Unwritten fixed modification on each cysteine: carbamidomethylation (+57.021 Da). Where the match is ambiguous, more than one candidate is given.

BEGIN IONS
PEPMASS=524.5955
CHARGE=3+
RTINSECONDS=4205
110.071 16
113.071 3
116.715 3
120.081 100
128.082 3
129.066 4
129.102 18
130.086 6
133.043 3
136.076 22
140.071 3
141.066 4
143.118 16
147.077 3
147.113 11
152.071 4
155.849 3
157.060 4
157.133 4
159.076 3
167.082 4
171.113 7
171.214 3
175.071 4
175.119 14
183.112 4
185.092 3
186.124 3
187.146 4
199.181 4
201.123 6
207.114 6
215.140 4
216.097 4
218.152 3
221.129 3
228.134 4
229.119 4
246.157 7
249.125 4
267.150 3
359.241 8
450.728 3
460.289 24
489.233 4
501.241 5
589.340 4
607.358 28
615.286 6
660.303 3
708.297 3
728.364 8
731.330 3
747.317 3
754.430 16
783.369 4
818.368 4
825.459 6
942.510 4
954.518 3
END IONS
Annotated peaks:
y1	175.119
y2	246.157
y3	359.241
y4	460.289
y5	607.358
y6	754.430
y7	825.459
y8	954.518
b2	175.071
b5	489.233
b7	747.317
y5-H2O	589.340
b2-H2O	157.060
a2	147.077
internal TL-CO	187.146
internal VE-CO	201.123
internal TL	215.140
internal TN	216.097
internal FT-CO	221.129
internal VE	229.119
internal FT	249.125
immonium F	120.081
Best match: SSTNVEEAFFTLAR (confidence 0.99)
Modifications: none | Calculated mass: 1570.7627 Da | Mass error: +1.2 ppm | Bond coverage: 10 of 13 | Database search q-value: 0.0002 | Precursor neutral mass: 1570.765 Da | Residues the ladder does not order: T3-V5

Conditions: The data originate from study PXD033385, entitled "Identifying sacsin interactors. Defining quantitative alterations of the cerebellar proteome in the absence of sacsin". Species in the dataset: Homo sapiens and Mus musculus. Mouse cerebellum lysed in 8 M urea, in-solution trypsin digestion, label-free nLC-ESI-MS/MS on Orbitrap Exploris 480; sacsin immunoprecipitation eluates from differentiated SH-SY5Y cells analysed on Q Exactive HF. Experimental condition: strain: C57BL/6; material: cerebellum; genotype: wild type; extract: whole tissue lysate (8 M urea); method: Orbitrap Exploris 480. Digestion was done with trypsin. The fragmentation method was HCD.